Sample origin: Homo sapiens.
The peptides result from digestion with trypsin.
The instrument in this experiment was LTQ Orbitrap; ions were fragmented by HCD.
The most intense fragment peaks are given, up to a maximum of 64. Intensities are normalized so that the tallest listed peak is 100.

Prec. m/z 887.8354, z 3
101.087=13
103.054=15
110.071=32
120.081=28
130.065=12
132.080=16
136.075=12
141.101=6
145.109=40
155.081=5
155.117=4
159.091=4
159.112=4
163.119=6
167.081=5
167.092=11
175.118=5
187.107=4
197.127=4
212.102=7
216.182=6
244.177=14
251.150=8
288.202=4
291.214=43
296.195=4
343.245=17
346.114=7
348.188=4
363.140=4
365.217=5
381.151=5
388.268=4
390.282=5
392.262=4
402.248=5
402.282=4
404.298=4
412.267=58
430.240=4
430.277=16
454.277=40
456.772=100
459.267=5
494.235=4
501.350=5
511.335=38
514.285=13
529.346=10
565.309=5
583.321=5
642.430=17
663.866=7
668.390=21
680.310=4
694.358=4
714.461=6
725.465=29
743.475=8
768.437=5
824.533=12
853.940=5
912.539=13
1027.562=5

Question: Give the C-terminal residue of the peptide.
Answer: K (lysine).

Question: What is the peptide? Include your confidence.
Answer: [+144.1021]-VVSVLTVLHQDWLN[+0.9840]GK[+144.1021]EYK[+144.1021] (prob. 99%)

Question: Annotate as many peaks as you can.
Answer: imm H at 110.071, imm Y at 136.075, intact tag at 145.109, imm W at 159.091, internal VS-CO at 159.112, internal VS at 187.107, a1 at 216.182, b1 at 244.177, internal LH at 251.150, y1 at 291.214, b2 at 343.245, internal HQD at 381.151, internal K[+144.1021]E at 402.248, a3 at 402.282, b3-H2O at 412.267, b3 at 430.277, y2 at 454.277, y5(2+) at 456.772, internal GK[+144.1021]E at 459.267, internal LHQD at 494.235, a4 at 501.350, b4-H2O at 511.335, y6(2+) at 514.285, b4 at 529.346, y3-H2O at 565.309, y3 at 583.321, b5 at 642.430, y8(2+) at 663.866, b11(2+) at 668.390, b6-H2O at 725.465, b6 at 743.475, b7-H2O at 824.533, y11(2+) at 853.940, y5 at 912.539, y6 at 1027.562

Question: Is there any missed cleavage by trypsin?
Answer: Number missed: 1, directly after K16.

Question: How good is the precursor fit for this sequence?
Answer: Calculation gives m/z 887.8374, hence an error of -2.2 ppm.

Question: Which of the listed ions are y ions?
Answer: y1, y2, y3, y5, y6, y8 and y11.